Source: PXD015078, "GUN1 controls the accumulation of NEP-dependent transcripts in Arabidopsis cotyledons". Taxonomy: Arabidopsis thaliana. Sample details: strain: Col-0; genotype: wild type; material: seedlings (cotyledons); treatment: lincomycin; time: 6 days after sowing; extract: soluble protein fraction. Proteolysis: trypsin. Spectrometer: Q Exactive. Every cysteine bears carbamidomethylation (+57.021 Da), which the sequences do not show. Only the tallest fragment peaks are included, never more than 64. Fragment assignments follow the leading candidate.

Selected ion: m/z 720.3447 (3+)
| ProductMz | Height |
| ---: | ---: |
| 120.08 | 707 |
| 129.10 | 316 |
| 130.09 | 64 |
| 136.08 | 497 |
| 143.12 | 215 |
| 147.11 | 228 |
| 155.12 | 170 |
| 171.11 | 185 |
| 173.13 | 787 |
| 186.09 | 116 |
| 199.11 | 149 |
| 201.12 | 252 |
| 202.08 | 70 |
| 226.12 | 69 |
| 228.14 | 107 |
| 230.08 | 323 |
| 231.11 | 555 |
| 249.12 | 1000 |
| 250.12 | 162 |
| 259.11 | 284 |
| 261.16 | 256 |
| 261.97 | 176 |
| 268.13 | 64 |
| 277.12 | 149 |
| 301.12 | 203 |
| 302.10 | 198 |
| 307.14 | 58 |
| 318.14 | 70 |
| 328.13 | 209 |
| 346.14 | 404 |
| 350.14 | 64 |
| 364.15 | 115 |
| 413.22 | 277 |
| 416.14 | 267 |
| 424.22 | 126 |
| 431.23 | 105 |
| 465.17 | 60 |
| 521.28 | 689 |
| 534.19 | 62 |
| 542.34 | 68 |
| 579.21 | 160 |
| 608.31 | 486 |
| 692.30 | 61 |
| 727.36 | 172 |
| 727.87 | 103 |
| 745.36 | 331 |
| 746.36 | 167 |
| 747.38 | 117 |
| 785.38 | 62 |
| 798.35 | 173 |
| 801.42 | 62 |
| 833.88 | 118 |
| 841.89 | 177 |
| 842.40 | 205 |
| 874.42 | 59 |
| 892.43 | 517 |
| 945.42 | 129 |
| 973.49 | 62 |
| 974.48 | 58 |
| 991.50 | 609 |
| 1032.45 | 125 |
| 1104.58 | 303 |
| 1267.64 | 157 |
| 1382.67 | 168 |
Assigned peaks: 120.08: F immonium; 129.10: y1-H2O; 130.09: y1-NH3; 136.08: Y immonium; 147.11: y1; 173.13: SI-CO internal; 201.12: SI internal; 202.08: ND-CO internal; 228.14: IN internal; 230.08: ND internal; 249.12: a2; 259.11: b2-H2O; 261.16: y2; 277.12: b2; 301.12: NDA internal; 302.10: DAD internal; 346.14: b3-H2O; 350.14: ADY internal; 364.15: b3; 416.14: NDAD internal; 424.22: y3; 521.28: y4; 608.31: y5; 727.36: y12²⁺; 745.36: y6; 841.89: y14²⁺; 842.40: y14²⁺ isotope; 874.42: y7-H2O; 892.43: y7; 973.49: y8-H2O; 974.48: y8-NH3; 991.50: y8; 1104.58: y9; 1267.64: y10; 1382.67: y11
Match: EFSINDADYIVFHSPYNK
Estimated confidence: 0.99
PTMs: none
Elemental formula: C100H139N23O31
Monoisotopic mass: 2158.0007 Da
Mass error: +5.3 ppm
Backbone bonds with an ion: 15 of 17
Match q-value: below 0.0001
Precursor neutral mass: 2158.012 Da
Order not fixed by the main ion series: E1-F2, N5-D6